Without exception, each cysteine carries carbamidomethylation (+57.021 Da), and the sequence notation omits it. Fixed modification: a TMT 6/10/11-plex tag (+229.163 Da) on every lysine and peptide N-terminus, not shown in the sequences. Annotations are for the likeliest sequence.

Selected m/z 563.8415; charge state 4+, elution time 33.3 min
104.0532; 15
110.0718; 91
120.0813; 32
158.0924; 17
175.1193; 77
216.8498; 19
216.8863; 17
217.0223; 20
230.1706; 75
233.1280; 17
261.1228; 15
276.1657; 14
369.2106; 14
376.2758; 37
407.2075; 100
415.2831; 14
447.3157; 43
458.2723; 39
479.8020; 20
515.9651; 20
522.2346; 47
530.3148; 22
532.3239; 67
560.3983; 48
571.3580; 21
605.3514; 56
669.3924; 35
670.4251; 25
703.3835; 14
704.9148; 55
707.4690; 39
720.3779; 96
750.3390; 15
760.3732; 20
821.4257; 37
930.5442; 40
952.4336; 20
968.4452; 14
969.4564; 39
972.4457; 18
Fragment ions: 376.2758 is y1 +K; 447.3157 is y2 +A; 560.3983 is y3 +L; 707.4690 is y4 +F; 415.2831 is b3 2+ +ELK; 479.8020 is b4 2+ +E; 669.3924 is b8 2+; 704.9148 is b9 2+ +A; 515.9651 is b10 3+ +H; 703.3835 is y11-H2O 2+; 110.0718 is immonium H; 120.0813 is immonium F; 230.1706 is intact tag
Call: ELKEPPQGAHFLAK
Estimated confidence: 99%
Elemental formula: C96[13C]12H173N22[15N]3O26; Bonds covered: 8 of 13; Source protein: Dihydrofolate reductase (Dhfr, Q920D2); Location: 79-92; Organism: Rattus norvegicus
Likely interfering peptide: FIDDTMR, charge 2, m/z 563.79; its peaks: 175.1193 is y1; 407.2075 is y3; 522.2346 is y4; 605.3514 is b3; 720.3779 is b4; 821.4257 is b5

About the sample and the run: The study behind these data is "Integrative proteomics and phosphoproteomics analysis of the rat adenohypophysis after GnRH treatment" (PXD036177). Species of origin: Rattus norvegicus. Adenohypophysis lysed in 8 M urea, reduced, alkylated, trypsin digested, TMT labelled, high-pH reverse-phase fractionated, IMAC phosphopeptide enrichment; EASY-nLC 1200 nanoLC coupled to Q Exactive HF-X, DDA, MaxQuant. Conditions of this sample: material: adenohypophysis; multiplexed conditions: negative control and GnRH (gonadorelin) treated. The protease used was trypsin. The fragments were produced by HCD.